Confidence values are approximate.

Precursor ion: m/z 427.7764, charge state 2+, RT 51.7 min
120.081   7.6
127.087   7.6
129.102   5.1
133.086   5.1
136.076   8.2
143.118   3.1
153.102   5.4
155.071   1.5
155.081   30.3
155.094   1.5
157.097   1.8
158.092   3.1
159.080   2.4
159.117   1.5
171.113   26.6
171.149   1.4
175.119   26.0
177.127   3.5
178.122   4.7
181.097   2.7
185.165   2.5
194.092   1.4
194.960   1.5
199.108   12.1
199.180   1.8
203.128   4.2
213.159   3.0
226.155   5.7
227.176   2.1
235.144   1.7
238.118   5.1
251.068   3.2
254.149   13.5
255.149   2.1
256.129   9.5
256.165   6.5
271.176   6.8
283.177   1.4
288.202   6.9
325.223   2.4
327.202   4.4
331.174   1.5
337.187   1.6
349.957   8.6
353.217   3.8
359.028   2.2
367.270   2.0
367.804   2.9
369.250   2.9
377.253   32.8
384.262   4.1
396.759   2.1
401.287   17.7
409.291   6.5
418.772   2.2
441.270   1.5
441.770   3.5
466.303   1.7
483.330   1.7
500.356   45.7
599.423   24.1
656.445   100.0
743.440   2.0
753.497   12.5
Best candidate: TPGVVLLR
Match confidence: confident
Precursor error: -0.3 ppm
Matched intensity: 80%
Cleavages seen: 7 of 7
Order not fixed by the main ion series: none
Matched peaks:
127.087	internal-PG-CO
129.102	internal-GV-CO
155.081	internal-PG
157.097	internal-GV
158.092	y_1-NH3+
171.113	a_2+
175.119	y_1+
181.097	b_2-H2O+
185.165	internal-VL-CO
199.108	b_2+
199.180	internal-LL-CO
213.159	internal-VL
227.176	internal-LL
238.118	b_3-H2O+
254.149	internal-PGV
256.129	b_3+
256.165	internal-GVV
271.176	y_2-NH3+
288.202	y_2+
337.187	b_4-H2O+
353.217	internal-PGVV
369.250	internal-GVVL
377.253	y_7++
384.262	y_3-NH3+
401.287	y_3+
418.772	precursor-H2O++
466.303	internal-PGVVL
483.330	y_4-NH3+
500.356	y_4+
599.423	y_5+
656.445	y_6+
753.497	y_7+

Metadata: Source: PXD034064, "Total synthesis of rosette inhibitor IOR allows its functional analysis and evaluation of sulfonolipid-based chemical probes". Photoaffinity probe (7.5 µM) labelling with UV crosslinking, then click chemistry to biotin-TAMRA. Streptavidin enrichment with on-bead trypsin/Lys-C digestion, or in-gel digestion. Nano-LC on a 50 cm C18 column, DDA on Q Exactive Plus/HF. Proteins were cut into peptides with trypsin.